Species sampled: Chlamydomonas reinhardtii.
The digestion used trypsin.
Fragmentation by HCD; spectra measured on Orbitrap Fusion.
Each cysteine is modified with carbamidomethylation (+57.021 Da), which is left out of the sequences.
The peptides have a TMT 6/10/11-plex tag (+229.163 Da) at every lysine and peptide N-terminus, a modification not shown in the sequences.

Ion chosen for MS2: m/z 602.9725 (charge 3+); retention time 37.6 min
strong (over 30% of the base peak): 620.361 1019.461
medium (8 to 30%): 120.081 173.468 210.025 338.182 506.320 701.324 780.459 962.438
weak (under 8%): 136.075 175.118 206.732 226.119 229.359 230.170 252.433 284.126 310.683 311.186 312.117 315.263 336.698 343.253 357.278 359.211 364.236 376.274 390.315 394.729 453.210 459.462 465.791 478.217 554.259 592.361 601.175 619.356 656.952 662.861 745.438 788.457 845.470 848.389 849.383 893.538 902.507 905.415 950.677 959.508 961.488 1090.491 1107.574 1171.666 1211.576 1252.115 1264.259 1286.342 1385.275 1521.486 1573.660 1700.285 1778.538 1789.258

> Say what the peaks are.
175.118 y1; 338.182 y2; 453.210 y3; 554.259 y4; 701.324 y5; 848.389 y6; 905.415 y7; 962.438 y8; 1019.461 y9; 1090.491 y10; 343.253 b1; 506.320 b2; 620.361 b3; 788.457 b5; 845.470 b6; 902.507 b7; 959.508 b8; 315.263 a1; 592.361 a3; 226.119 int(PAG); 120.081 immonium F; 136.075 immonium Y; 230.170 whole tag

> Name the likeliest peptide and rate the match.
LYNPAGGGFFTDYR
Confidence: high, 99%